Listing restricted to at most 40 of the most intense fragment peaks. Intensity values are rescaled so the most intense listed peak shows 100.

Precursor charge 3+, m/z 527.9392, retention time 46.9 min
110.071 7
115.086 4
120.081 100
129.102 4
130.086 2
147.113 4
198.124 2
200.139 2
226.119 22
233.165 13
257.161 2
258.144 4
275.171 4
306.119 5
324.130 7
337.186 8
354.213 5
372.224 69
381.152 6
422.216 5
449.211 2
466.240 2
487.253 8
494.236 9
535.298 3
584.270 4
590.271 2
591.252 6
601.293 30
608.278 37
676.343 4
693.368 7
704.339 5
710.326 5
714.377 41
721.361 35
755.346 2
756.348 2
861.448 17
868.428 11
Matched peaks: y1 = 147.113, y2 = 275.171, y3 = 372.224, y4 = 487.253, y5 = 601.293, y6 = 714.377, y7 = 861.448, b3 = 324.130, b4 = 381.152, b5 = 494.236, b6 = 608.278, b7 = 721.361, b8 = 868.428, y1-H2O = 129.102, y1-NH3 = 130.086, y2-H2O = 257.161, y2-NH3 = 258.144, y3-H2O = 354.213, y5-NH3 = 584.270, b3-H2O = 306.119, b6-H2O = 590.271, b6-NH3 = 591.252, b7-NH3 = 704.339, a5 = 466.240, a7 = 693.368, int PQ-CO = 198.124, int PQ = 226.119, int HGLN = 422.216, imm H = 110.071, imm F = 120.081
Proposed peptide: GEHGLNIFINDPQK [99%]
PTMs: none
Formula: C70H108N20O22
Theoretical neutral mass: 1580.7947 Da
Precursor mass error: +0.7 ppm
Share of listed intensity explained: 91%
Backbone bonds with an ion: 11 of 13
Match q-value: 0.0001
Order not fixed by the main ion series: G1-H3

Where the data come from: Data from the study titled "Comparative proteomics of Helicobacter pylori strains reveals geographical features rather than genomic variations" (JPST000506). Experimental condition: organism: Helicobacter pylori. Proteins were cut into peptides with trypsin.